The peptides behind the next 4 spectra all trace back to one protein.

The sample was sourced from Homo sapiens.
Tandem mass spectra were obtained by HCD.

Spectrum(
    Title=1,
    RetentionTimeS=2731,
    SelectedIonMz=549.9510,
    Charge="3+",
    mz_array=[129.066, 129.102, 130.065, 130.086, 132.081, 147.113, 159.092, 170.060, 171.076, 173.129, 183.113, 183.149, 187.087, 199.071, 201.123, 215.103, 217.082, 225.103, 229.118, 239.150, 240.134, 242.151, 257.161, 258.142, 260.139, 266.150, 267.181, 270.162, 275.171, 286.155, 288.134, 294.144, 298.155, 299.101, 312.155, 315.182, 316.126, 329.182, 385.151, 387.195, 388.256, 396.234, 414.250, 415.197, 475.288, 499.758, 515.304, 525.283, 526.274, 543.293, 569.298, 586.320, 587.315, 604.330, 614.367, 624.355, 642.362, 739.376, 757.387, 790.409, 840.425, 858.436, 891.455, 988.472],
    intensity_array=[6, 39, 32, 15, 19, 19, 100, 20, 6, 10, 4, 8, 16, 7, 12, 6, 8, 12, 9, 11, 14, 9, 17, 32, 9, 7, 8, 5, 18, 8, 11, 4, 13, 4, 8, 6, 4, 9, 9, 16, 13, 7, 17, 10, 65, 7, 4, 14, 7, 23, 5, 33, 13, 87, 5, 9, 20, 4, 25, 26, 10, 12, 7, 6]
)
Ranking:
#1 KWVEVDTWESLQK: 99%
Fragment assignments:
147.11 y(1)
275.17 y(2)
388.26 y(3)
475.29 y(4)
604.33 y(5)
790.41 y(6)
891.46 y(7)
315.18 b(2)
414.25 b(3)
543.29 b(4)
642.36 b(5)
757.39 b(6)
858.44 b(7)
129.10 y(1)-H2O
130.09 y(1)-NH3
257.16 y(2)-H2O
258.14 y(2)-NH3
586.32 y(5)-H2O
387.20 y(6)-NH3^2
988.47 y(8)-H2O
298.16 b(2)-NH3
525.28 b(4)-H2O
624.36 b(5)-H2O
739.38 b(6)-H2O
840.43 b(7)-H2O
614.37 a(5)
173.13 SL-CO internal
183.11 SL-H2O internal
199.07 DT-H2O internal
201.12 SL internal
215.10 VD internal
217.08 DT internal
229.12 VE internal
242.15 LQ internal
260.14 TW-CO internal
286.16 WV internal
288.13 TW internal
316.13 WE internal
329.18 SLQ internal
415.20 WVE internal
159.09 W immonium

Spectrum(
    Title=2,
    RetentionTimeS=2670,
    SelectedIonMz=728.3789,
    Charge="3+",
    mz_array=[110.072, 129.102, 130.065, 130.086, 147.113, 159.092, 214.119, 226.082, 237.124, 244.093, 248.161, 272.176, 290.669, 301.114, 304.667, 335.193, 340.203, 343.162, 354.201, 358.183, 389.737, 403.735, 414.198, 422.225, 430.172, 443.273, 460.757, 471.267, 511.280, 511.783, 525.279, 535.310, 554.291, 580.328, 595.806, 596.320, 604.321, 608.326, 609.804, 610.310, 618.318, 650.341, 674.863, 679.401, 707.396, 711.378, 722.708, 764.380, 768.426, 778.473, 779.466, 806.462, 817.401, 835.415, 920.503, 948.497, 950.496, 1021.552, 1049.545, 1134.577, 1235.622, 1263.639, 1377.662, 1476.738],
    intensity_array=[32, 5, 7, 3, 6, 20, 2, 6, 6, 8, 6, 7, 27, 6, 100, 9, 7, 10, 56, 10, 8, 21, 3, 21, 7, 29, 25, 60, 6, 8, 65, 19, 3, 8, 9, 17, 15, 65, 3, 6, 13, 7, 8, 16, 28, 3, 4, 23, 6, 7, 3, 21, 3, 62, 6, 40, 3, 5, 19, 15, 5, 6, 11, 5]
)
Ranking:
#1 RSNIHVVNEWIANDISSTK: 99%
Fragment assignments:
147.11 y(1)
248.16 y(2)
335.19 y(3)
422.23 y(4)
535.31 y(5)
650.34 y(6)
764.38 y(7)
835.42 y(8)
948.50 y(9)
1134.58 y(10)
1377.66 y(12)
1476.74 y(13)
358.18 b(3)
471.27 b(4)
608.33 b(5)
304.67 b(5)^2
707.40 b(6)
354.20 b(6)^2
806.46 b(7)
403.74 b(7)^2
920.50 b(8)
460.76 b(8)^2
1049.55 b(9)
525.28 b(9)^2
1235.62 b(10)
618.32 b(10)^2
674.86 b(11)^2
129.10 y(1)-H2O
130.09 y(1)-NH3
817.40 y(8)-H2O
609.80 b(10)-NH3^2
443.27 a(4)
580.33 a(5)
679.40 a(6)
778.47 a(7)
1021.55 a(9)
722.71 p-NH3^3
214.12 VN internal
226.08 NE-H2O internal
244.09 NE internal
301.11 AND internal
343.16 VNE internal
414.20 IAND internal
430.17 NEW internal
110.07 H immonium

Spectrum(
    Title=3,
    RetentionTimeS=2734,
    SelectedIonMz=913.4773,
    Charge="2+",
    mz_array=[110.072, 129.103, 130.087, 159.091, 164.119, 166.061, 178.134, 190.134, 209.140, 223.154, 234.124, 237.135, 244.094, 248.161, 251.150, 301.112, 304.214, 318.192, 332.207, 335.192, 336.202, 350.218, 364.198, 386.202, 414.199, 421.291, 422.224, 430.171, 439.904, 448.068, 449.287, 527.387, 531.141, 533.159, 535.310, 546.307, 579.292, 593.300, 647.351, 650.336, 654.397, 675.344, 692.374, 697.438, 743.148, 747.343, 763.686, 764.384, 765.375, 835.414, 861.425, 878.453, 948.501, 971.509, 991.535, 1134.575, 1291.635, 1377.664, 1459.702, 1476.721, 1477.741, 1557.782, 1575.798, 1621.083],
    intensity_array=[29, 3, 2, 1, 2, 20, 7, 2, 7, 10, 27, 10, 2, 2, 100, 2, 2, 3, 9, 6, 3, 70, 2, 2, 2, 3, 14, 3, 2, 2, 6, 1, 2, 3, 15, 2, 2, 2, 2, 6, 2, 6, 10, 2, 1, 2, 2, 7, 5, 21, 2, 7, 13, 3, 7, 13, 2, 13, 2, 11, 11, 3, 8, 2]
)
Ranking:
#1 IHVVNEWIANDISSTK: 99%
Fragment assignments:
248.16 y(2)
335.19 y(3)
422.22 y(4)
535.31 y(5)
650.34 y(6)
764.38 y(7)
835.41 y(8)
948.50 y(9)
1134.58 y(10)
1377.66 y(12)
1476.72 y(13)
1575.80 y(14)
251.15 b(2)
350.22 b(3)
449.29 b(4)
692.37 b(6)
878.45 b(7)
991.54 b(8)
1291.64 b(11)
129.10 y(1)-H2O
130.09 y(1)-NH3
1459.70 y(13)-NH3
1557.78 y(14)-H2O
332.21 b(3)-H2O
546.31 b(5)-NH3
675.34 b(6)-NH3
861.43 b(7)-NH3
223.15 a(2)
421.29 a(4)
209.14 HV-CO internal
237.14 HV internal
244.09 NE internal
301.11 AND internal
336.20 HVV internal
414.20 IAND internal
430.17 NEW internal
110.07 H immonium
159.09 W immonium

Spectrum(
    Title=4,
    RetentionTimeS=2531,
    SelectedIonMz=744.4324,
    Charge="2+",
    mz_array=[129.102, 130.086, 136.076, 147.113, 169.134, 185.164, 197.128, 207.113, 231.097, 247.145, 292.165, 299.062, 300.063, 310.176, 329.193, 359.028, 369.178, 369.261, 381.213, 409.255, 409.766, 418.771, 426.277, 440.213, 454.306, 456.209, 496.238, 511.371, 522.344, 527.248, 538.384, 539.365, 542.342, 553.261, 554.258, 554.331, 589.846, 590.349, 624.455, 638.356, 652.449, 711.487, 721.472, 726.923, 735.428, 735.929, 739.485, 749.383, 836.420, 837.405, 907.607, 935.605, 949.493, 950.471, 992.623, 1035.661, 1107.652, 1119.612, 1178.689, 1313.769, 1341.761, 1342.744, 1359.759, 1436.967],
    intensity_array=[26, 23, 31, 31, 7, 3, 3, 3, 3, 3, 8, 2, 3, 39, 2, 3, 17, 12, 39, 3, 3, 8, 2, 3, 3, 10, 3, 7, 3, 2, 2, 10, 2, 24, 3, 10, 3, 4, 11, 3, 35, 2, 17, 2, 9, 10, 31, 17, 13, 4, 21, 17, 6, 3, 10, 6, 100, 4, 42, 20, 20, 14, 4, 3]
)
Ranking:
#1 [Acetyl]-VVKGIISPVGDAYK: 90%
Fragment assignments:
147.11 y(1)
310.18 y(2)
381.21 y(3)
496.24 y(4)
553.26 y(5)
749.38 y(7)
836.42 y(8)
949.49 y(9)
1119.61 y(11)
426.28 b(4)
539.37 b(5)
652.45 b(6)
739.49 b(7)
418.77 b(8)^2
935.61 b(9)
992.62 b(10)
1107.65 b(11)
554.33 b(11)^2
1178.69 b(12)
589.85 b(12)^2
1341.76 b(13)
129.10 y(1)-H2O
130.09 y(1)-NH3
292.17 y(2)-H2O
409.26 b(4)-NH3
721.47 b(7)-H2O
409.77 b(8)-H2O^2
711.49 a(7)
907.61 a(9)
735.43 p-H2O^2
735.93 p-NH3^2
169.13 PV-CO internal
197.13 PV internal
369.18 PVGD internal
136.08 Y immonium
590.35 b(12)^2 13C

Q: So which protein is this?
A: Nicotinamide/nicotinic acid mononucleotide adenylyltransferase 1 (NMNAT1, Q9HAN9).

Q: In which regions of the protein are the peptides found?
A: VVKGIISPVGDAYK (43-56), KWVEVDTWESLQK (78-90), RSNIHVVNEWIANDISSTK (207-225), IHVVNEWIANDISSTK (210-225).

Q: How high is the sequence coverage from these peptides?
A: Covered: 46 of 279 residues = 16%.